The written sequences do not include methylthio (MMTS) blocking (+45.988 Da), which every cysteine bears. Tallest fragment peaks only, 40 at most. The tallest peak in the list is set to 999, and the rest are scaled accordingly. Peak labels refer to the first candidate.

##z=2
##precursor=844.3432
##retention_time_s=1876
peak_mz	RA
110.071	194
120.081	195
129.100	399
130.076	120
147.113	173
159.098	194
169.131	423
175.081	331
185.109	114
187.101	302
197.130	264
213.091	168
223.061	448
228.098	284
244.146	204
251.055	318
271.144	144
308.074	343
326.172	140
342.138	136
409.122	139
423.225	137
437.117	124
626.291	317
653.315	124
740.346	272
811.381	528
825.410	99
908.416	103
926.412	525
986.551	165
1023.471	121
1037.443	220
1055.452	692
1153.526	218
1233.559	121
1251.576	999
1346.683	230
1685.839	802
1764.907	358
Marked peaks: 147.11 -> y1 | 423.23 -> y3 | 653.32 -> y5 | 740.35 -> y6 | 811.38 -> y7 | 926.41 -> y8 | 1055.45 -> y9 | 1251.58 -> y11 | 626.29 -> y11^2 | 251.06 -> b2 | 308.07 -> b3 | 437.12 -> b4 | 1037.44 -> y9-H2O | 1233.56 -> y11-H2O | 409.12 -> a4 | 197.13 -> internal-PV | 326.17 -> internal-EPV | 120.08 -> Imm-F
Suggested sequence: TCGEPVEN[+0.9840]ASTEFEK [99%]
PTMs: deamidation on N8
Elemental formula: C69H106N16O29S2
Mass error: -2.0 ppm
Bonds covered: 10 of 14
Measured neutral mass: 1686.672 Da
Residues whose order the peaks leave open: T1-C2, P5-V6, T11-E12, F13-E14

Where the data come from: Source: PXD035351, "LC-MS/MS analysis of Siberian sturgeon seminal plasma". Derived from Acipenser baerii. The proteins had been digested by trypsin. The mass spectrometer was Orbitrap Exploris 480.